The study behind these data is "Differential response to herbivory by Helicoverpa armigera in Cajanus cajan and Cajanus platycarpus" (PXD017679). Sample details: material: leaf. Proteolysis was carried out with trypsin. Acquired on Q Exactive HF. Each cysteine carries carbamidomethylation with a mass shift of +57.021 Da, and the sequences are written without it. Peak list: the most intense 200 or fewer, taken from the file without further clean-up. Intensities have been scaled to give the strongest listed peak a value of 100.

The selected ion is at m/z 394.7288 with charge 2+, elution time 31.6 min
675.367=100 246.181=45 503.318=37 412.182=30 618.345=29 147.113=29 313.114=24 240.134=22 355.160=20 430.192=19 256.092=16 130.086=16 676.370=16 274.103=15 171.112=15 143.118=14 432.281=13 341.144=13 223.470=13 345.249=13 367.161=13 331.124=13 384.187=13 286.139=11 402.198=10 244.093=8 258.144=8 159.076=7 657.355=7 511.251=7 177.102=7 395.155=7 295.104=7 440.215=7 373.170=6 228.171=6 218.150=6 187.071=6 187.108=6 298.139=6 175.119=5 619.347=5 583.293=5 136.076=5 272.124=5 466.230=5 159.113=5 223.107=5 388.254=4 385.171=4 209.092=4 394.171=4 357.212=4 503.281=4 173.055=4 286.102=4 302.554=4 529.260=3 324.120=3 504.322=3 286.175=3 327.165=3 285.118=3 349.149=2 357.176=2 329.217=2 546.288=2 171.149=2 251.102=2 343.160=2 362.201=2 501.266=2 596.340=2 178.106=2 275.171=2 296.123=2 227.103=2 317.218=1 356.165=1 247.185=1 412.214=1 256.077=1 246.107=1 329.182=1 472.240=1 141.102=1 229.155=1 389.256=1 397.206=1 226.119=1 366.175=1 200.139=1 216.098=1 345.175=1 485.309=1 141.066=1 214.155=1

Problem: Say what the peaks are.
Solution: 130.086 y(1)-NH3, 141.066 int AS-H2O, 143.118 a(2), 147.113 y(1), 159.076 int AS, 159.113 int SV-CO, 171.112 b(2), 173.055 int GD, 187.071 int DA, 187.108 int SV, 228.171 y(2)-H2O, 229.155 y(2)-NH3, 244.093 int GDA, 246.181 y(2), 247.185 y(2) 13C, 256.092 int DAS-H2O, 258.144 a(3), 274.103 int DAS, 286.139 b(3), 286.175 int SVV, 329.182 y(7)-H2O^2, 331.124 int GDAS, 345.249 y(3), 357.176 b(4), 357.212 int ASVV, 373.170 int DASV, 432.281 y(4), 485.309 y(5)-H2O, 503.318 y(5), 504.322 y(5) 13C, 618.345 y(6), 619.347 y(6) 13C, 657.355 y(7)-H2O, 675.367 y(7), 676.370 y(7) 13C

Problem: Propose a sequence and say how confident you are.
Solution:
* LGDASVVK | 0.99

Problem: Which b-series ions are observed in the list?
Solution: b2, b3 and b4.

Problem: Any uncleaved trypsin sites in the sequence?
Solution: There are none.

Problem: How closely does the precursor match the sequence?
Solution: Using the theoretical m/z of 394.7293, one obtains an error of -1.2 ppm.